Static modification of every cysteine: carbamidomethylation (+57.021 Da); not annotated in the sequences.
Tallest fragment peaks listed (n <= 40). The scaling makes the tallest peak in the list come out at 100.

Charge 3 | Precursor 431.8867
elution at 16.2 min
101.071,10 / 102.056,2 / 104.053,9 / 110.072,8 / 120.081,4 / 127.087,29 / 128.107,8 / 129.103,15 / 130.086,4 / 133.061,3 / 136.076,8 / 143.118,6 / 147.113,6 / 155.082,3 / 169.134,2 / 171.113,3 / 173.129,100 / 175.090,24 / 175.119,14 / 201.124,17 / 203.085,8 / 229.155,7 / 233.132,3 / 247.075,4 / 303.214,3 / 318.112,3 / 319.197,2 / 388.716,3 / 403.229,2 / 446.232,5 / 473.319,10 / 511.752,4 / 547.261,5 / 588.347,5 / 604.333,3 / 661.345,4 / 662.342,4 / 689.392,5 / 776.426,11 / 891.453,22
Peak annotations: 175.119: y1, 303.214: y2, 473.319: y4, 588.347: y5, 689.392: y6, 776.426: y7, 388.716: y7++, 891.453: y8, 446.232: y8++, 511.752: y9++, 201.124: b2, 173.129: a2, 143.118: int. VA-CO, 171.113: int. VA, 175.090: int. AM-CO, 203.085: int. AM, 247.075: int. MD, 318.112: int. AMD, 104.053: imm(M)
Top candidate: TVAMDSTDGLKR 99%
Mods: none; Molecular formula: C52H92N16O20S; Monoisotopic mass: 1292.6395 Da; Observed mass: 1292.638 Da; Stretches of unproven order: T1-V2, G9-L10

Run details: Digested with trypsin. These are HCD spectra acquired on Q Exactive HF.